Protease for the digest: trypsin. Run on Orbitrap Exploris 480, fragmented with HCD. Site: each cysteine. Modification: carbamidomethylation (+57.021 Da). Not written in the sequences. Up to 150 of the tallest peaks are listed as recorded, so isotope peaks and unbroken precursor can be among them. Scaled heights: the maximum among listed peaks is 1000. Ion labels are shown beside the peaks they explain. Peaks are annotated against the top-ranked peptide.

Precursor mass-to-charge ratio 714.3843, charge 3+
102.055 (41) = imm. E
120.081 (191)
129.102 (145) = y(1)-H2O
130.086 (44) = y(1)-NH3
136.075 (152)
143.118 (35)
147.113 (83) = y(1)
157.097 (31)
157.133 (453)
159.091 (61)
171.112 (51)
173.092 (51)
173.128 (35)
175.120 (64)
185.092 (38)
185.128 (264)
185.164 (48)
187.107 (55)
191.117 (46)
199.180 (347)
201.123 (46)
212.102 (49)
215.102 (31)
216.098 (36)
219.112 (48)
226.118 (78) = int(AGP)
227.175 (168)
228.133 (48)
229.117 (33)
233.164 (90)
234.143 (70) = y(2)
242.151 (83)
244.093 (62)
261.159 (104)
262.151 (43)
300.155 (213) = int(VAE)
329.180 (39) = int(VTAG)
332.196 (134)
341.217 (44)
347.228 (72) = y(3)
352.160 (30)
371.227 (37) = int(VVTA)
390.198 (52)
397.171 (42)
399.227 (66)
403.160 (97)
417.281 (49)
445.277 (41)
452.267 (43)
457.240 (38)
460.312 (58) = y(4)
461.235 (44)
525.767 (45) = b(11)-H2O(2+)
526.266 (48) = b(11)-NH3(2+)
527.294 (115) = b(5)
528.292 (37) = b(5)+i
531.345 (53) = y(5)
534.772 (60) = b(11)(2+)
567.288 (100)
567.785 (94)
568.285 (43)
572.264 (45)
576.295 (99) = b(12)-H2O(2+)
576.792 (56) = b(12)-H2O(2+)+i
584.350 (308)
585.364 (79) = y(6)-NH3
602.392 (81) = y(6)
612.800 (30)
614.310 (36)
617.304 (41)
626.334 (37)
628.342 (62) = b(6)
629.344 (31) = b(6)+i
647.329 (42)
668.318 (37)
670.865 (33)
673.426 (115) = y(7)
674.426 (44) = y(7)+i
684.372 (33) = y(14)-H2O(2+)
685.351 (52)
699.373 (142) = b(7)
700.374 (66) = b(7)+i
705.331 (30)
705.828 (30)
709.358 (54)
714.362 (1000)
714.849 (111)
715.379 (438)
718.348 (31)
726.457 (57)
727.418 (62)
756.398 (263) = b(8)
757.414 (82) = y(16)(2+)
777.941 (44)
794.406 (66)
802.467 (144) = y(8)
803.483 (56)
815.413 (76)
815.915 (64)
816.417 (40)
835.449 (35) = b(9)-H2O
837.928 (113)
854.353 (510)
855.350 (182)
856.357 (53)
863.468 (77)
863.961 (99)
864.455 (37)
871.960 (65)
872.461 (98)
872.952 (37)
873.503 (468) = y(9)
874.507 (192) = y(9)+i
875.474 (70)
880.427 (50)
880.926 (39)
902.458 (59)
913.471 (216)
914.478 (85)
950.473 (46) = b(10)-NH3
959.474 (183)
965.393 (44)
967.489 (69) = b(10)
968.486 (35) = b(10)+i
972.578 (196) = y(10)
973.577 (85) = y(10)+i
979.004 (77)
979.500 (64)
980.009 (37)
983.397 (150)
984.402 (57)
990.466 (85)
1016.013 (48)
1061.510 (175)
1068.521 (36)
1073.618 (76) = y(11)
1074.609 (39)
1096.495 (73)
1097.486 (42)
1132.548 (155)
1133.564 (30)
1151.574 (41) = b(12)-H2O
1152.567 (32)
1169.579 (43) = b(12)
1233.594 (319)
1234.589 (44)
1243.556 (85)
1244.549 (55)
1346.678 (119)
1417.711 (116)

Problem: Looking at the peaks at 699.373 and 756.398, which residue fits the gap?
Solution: Gap 57.025: glycine (G), residue mass 57.021.

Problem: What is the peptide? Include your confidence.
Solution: GRDVVTAGPNTTVAEAAAILSK (prob. 0.90)
Further peaks fit a co-eluting peptide: ILNESGLAITAADDLDDAAKK (3+, m/z 715.38): 227.175 b(2); 341.217 b(3); 417.281 y(4); 614.310 b(6); 990.466 y(9); 1061.510 y(10); 1132.548 y(11); 1233.594 y(12); 1346.678 y(13); 1417.711 y(14)